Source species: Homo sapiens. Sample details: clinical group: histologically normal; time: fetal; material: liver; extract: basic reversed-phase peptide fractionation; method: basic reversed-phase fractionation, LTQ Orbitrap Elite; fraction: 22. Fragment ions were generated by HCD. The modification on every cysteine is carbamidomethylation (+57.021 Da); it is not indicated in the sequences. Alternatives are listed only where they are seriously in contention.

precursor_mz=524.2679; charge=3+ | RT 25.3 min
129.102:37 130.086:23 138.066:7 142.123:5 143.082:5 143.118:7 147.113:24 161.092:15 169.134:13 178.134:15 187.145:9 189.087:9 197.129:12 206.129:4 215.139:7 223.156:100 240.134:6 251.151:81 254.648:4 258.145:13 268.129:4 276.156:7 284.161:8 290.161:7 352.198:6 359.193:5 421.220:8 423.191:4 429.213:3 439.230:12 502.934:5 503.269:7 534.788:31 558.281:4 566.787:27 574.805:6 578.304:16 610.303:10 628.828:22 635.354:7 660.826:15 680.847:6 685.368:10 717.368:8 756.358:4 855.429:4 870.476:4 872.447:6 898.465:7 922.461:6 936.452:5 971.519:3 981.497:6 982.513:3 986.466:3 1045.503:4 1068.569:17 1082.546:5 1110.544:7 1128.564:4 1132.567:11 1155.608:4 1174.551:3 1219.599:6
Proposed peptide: HLTSPVVREEM[+15.9949]EK
Estimated confidence: near certain, 99%
Mods: oxidation on M11
Molecular formula: C66H111N19O23S
Error: -0.1 ppm
Intensity explained: 82%
Backbone bonds with an ion: 8 of 12
From protein: Interleukin enhancer-binding factor 3 (ILF3, Q12906)
Species: Homo sapiens
Measured neutral mass: 1569.782 Da
Stretches of unproven order: P5-V6, V7-E10
Ions assigned:
129.102 37 y1-H2O
130.086 23 y1-NH3
138.066 7 ?
142.123 5 ?
143.082 5 ?
143.118 7 ?
147.113 24 y1
161.092 15 int(TS-CO)
169.134 13 int(PV-CO)
178.134 15 ?
187.145 9 int(LT-CO)
189.087 9 int(TS)
197.129 12 int(PV)
206.129 4 ?
215.139 7 int(LT)
223.156 100 a2
240.134 6 ?
251.151 81 b2
254.648 4 ?
258.145 13 y2-H2O
268.129 4 ?
276.156 7 y2
284.161 8 int(SPV)
290.161 7 ?
352.198 6 b3
359.193 5 y3-CH4SO
421.220 8 b4-H2O
423.191 4 y3
429.213 3 ?
439.230 12 b4
502.934 5 p-CH4SO 3+
503.269 7 p-CH4SO 3+ 13C
534.788 31 y9-CH4SO 2+
558.281 4 ?
566.787 27 y9 2+
574.805 6 b10 2+
578.304 16 y10-CH4SO 2+
610.303 10 y10 2+
628.828 22 y11-CH4SO 2+
635.354 7 b6
660.826 15 y11 2+
680.847 6 ?
685.368 10 y12-CH4SO 2+
717.368 8 y12 2+
756.358 4 ?
855.429 4 ?
870.476 4 ?
872.447 6 y7-CH4SO
898.465 7 ?
922.461 6 ?
936.452 5 y7
971.519 3 y8-CH4SO
981.497 6 ?
982.513 3 ?
986.466 3 ?
1045.503 4 ?
1068.569 17 y9-CH4SO
1082.546 5 ?
1110.544 7 ?
1128.564 4 ?
1132.567 11 y9
1155.608 4 y10-CH4SO
1174.551 3 ?
1219.599 6 y10